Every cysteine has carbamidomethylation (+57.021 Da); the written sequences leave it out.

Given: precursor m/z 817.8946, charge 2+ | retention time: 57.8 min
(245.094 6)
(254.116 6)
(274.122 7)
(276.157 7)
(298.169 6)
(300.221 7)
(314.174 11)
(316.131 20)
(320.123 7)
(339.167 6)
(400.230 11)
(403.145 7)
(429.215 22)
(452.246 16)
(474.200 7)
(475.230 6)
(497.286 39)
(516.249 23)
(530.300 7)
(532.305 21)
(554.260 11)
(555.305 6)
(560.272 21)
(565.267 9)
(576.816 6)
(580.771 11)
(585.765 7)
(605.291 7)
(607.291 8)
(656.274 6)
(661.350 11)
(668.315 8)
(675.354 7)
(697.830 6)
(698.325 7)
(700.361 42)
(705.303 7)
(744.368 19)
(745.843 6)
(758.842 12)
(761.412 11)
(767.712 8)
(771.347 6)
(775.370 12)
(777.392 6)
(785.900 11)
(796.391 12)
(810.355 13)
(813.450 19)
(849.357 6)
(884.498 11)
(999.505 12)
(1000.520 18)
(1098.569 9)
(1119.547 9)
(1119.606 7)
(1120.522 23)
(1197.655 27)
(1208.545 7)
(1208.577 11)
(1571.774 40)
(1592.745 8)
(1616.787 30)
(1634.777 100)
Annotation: 1634.78 is precursor, 516.25 is b(5), 429.22 is b(4), 532.31 is y(5), 560.27 is y(10)(2+), 316.13 is b(3), 744.37 is y(14)(2+), 452.25 is b(5)-CH4SO, 661.35 is y(6), 1119.55 is y(10), 245.09 is b(2)
Top hit: M[Oxidation]PALSPTMEEGNITK (0.99)
Modifications: oxidation on M1
Monoisotopic mass: 1633.7691 Da
Mass error: +3.4 ppm
Bond coverage: 7 of 14
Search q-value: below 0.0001
Source protein: Probable pyruvate dehydrogenase protein X component, mitochondrial (SPCC1259.09c, O94709)
Taxon: Schizosaccharomyces pombe
Precursor neutral mass: 1633.775 Da
Residues whose order the peaks leave open: P6-E9, G11-K15

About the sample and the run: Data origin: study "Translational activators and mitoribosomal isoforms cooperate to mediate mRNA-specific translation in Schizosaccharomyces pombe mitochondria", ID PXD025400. Sample species: Schizosaccharomyces pombe 927. Sample conditions: material: mitochondria; extract: anti-cMyc immunoprecipitate. The protein sample was treated with trypsin for digestion. The instrument used was timsTOF Pro.